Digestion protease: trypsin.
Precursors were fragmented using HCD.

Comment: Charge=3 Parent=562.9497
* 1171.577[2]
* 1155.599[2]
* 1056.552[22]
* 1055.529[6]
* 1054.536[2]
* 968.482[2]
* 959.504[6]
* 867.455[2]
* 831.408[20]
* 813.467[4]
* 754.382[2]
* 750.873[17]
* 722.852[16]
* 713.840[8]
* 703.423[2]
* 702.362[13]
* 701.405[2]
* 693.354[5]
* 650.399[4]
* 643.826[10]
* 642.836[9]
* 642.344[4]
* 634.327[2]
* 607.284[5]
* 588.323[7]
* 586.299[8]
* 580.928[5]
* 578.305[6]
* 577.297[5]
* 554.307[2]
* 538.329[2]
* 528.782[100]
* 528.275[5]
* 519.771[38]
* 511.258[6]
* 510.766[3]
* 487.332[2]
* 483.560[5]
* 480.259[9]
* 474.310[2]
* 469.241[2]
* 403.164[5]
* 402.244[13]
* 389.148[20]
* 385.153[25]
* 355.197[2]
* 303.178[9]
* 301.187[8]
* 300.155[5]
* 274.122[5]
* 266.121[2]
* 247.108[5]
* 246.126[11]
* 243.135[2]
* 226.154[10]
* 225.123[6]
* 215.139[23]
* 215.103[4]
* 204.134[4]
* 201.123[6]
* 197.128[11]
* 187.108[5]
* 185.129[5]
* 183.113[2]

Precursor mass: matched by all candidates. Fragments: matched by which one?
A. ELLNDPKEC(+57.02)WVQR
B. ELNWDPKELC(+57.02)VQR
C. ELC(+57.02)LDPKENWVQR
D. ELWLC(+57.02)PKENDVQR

(C)

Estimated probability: 99%
Marked peaks:
  215.139 a2
  225.123 b2-H2O
  226.154 int PK
  243.135 b2
  246.126 int LC(+57.02)-CO
  274.122 int LC(+57.02)
  303.178 y2
  355.197 int PKE
  385.153 b3-H2O
  389.148 int C(+57.02)LD
  402.244 y3
  403.164 b3
  469.241 int PKEN
  480.259 y7++
  519.771 y8-H2O++
  528.782 y8++
  577.297 y9-H2O++
  586.299 y9++
  588.323 y4
  634.327 y10-NH3++
  642.836 y10++
  702.362 y5
  713.840 y11-H2O++
  722.852 y11++
  754.382 int PKENWV
  831.408 y6
  959.504 y7
  1056.552 y8
  1171.577 y9